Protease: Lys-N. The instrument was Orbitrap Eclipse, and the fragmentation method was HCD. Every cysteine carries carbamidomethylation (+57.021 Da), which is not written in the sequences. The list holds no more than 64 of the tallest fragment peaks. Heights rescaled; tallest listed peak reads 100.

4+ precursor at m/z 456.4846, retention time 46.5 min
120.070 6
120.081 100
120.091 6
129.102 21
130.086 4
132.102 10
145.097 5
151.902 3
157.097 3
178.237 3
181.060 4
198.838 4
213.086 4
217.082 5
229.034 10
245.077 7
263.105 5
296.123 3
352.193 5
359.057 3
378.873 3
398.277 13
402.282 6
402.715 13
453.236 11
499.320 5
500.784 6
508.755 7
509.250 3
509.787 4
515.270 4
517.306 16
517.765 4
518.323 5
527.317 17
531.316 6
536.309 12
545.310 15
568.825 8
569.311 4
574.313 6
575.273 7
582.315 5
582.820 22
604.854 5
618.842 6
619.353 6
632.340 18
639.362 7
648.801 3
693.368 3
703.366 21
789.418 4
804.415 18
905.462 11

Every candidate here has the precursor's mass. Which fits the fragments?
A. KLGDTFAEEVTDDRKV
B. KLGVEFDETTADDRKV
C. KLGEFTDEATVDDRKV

B, namely KLGVEFDETTADDRKV. Matched b and y ions per candidate: 3 for A, 15 for B and 3 for C.

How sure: high, 99%
Peak annotations:
402.28: y_3
517.31: y_4
632.34: y_5
703.37: y_6
352.19: y_6++
804.42: y_7
402.72: y_7++
905.46: y_8
453.24: y_8++
517.77: y_9++
575.27: y_10++
648.80: y_11++
398.28: b_4
527.32: b_5
789.42: b_7
508.76: y_9-H2O++
509.25: y_9-NH3++
499.32: a_5
129.10: GV-CO internal
157.10: GV internal
217.08: DE-CO internal
245.08: DE internal
120.08: immonium F